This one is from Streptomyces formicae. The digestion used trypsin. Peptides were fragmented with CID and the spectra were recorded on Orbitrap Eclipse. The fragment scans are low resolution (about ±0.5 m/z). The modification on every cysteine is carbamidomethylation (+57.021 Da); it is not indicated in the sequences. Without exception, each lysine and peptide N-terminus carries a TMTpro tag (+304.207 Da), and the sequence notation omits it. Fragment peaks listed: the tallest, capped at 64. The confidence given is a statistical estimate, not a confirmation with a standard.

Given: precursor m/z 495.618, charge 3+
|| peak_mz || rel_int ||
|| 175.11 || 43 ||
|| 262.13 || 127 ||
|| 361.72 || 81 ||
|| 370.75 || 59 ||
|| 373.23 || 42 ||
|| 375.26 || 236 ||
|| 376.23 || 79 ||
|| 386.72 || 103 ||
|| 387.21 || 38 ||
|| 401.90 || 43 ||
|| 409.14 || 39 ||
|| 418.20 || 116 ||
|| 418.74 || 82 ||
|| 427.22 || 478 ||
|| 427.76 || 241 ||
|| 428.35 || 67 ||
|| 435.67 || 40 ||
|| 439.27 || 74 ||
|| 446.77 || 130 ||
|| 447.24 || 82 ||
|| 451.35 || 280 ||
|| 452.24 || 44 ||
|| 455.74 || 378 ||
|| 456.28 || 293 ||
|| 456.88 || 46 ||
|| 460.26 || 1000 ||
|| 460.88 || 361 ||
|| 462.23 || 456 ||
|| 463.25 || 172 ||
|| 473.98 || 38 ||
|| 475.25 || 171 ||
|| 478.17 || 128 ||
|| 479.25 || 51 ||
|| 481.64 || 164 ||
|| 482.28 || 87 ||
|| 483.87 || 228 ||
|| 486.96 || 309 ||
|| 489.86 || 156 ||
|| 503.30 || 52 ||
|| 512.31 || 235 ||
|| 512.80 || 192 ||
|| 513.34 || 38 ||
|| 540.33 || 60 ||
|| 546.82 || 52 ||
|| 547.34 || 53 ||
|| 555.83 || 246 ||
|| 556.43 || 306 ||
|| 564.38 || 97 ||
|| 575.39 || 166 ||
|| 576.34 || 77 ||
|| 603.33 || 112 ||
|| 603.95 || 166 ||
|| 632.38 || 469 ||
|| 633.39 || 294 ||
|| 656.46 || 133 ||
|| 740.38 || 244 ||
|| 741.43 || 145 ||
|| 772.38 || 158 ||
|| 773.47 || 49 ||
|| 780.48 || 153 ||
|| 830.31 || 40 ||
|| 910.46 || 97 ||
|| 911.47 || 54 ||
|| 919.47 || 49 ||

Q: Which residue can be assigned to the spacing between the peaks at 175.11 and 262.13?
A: The gap is 87.02, which matches serine (S), residue mass 87.03.

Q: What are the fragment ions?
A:
| m/z | ion |
|---|---|
| 175.11 | y1 |
| 262.13 | y2 |
| 375.26 | y3 |
| 462.23 | y4 |
| 575.39 | y5 |
| 632.38 | y6 |
| 373.23 | y7^2 |
| 401.90 | y8^2 |
| 740.38 | b5 |
| 427.22 | b6^2 |
| 910.46 | b7 |
| 455.74 | b7^2 |
| 512.31 | b8^2 |
| 555.83 | b9^2 |
| 564.38 | b3-H2O |
| 418.20 | b6-H2O^2 |
| 446.77 | b7-H2O^2 |
| 503.30 | b8-H2O^2 |
| 546.82 | b9-H2O^2 |
| 603.33 | b10-H2O^2 |
| 489.86 | prec-H2O^3 |
| 376.23 | y3 M+1 |
| 463.25 | y4 M+1 |
| 576.34 | y5 M+1 |
| 741.43 | b5 M+1 |
| 911.47 | b7 M+1 |

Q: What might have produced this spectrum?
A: YGGTGLGLSISR
Probability correct: 0.99